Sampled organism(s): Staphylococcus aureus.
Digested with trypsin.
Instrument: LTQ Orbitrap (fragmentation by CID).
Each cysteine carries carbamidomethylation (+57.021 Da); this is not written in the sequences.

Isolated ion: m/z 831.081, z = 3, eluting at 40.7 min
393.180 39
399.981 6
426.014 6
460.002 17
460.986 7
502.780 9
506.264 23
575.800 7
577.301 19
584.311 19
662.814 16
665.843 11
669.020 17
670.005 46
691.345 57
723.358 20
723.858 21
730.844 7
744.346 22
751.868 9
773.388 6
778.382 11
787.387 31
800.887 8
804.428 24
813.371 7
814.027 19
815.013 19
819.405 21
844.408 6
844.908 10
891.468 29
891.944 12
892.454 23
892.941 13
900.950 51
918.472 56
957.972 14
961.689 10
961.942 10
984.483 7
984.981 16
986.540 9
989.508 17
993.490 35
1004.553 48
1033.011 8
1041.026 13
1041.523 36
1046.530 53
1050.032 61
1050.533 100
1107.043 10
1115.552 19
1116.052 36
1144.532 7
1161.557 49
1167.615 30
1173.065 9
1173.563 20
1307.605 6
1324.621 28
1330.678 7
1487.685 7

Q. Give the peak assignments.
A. 393.180: y3+, 502.780: b10++, 506.264: y4+, 575.800: b11-NH3++, 577.301: y5+, 584.311: b11++, 662.814: y12++, 665.843: b12++, 691.345: y6+, 723.358: b13++, 723.858: b13++ isotope, 744.346: y13++, 751.868: b14++, 778.382: b8+, 787.387: b15++, 800.887: y14++, 804.428: y7+, 844.408: b16++, 844.908: b16++ isotope, 891.468: b9+, 891.944: b17-H2O++, 900.950: b17++, 918.472: y8+, 957.972: b18++, 984.483: b19-H2O++, 984.981: b19-NH3++, 986.540: b10-H2O+, 989.508: y9+, 993.490: b19++, 1004.553: b10+, 1041.026: b20-H2O++, 1041.523: b20-NH3++, 1046.530: y10+, 1050.032: b20++, 1050.533: b20++ isotope, 1107.043: b21-NH3++, 1115.552: b21++, 1116.052: y21-H2O++, 1144.532: y11-NH3+, 1161.557: y11+, 1167.615: b11+, 1173.065: b22++, 1173.563: b22++ isotope, 1307.605: y12-NH3+, 1324.621: y12+, 1330.678: b12+, 1487.685: y13+

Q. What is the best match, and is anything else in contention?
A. EIVHNAGGLLYYDGANLNAIMDK [very strong]